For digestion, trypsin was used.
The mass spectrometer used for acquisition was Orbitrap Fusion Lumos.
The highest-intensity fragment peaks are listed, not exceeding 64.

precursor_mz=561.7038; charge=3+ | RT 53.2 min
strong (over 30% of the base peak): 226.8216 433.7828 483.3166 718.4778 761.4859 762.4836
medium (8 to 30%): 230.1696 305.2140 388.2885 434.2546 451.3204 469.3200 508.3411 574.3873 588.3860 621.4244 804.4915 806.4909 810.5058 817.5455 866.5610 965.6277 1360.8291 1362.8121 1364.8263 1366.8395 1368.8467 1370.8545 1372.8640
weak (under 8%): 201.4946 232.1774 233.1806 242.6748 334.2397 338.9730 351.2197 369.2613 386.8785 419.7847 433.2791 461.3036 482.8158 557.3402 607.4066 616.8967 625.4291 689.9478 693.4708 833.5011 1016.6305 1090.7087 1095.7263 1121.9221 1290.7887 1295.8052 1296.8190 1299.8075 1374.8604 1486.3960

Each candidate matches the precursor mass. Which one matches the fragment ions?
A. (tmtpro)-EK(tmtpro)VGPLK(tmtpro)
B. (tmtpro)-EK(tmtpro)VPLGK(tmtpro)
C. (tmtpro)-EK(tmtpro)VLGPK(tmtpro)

Best fit: B
b and y ions matched in the spectrum: 10 for A, 13 for B and 10 for C.

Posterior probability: 0.99
Marked peaks: {"intact tag": 305.21, "b_2++": 433.78, "b_1": 434.25, "y_1": 451.32, "b_3++": 483.32, "y_2": 508.34, "b_5++": 588.39, "b_6++": 616.90, "y_3": 621.42, "y_6++": 625.43, "y_4": 718.48, "y_5": 817.55, "b_2": 866.56, "b_3": 965.63}